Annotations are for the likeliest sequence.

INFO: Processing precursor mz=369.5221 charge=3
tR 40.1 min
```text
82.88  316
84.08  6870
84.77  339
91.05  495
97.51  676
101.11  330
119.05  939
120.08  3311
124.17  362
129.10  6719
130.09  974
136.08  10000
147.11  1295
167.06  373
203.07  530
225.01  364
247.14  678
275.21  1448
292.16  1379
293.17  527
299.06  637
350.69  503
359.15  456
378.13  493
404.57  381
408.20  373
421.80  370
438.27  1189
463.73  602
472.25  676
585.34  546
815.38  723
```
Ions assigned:
y1+	147.11
y2+	275.21
y3+	438.27
y4+	585.34
y4++	293.17
y5++	350.69
y6+	815.38
y6++	408.20
y7++	472.25
b2+	292.16
y1-H2O+	129.10
y1-NH3+	130.09
y7-NH3++	463.73
internal KDD	359.15
internal DDF	378.13
immonium K-NH3	84.08
immonium K	101.11
immonium F	120.08
immonium Y	136.08
Best candidate: YKDDFYKK
P(correct): 0.99
Chemical formula: C53H75N11O15
Precursor mass error: +0.1 ppm
Intensity explained: 86%
Bond coverage: 7 of 7
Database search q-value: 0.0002
Measured neutral mass: 1105.544 Da
Residues whose order the peaks leave open: none

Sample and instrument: The study covers Leishmania tarentolae and Trypanosoma cruzi cruzi. Cleavage enzyme: trypsin. Mass spectrometer: Q Exactive.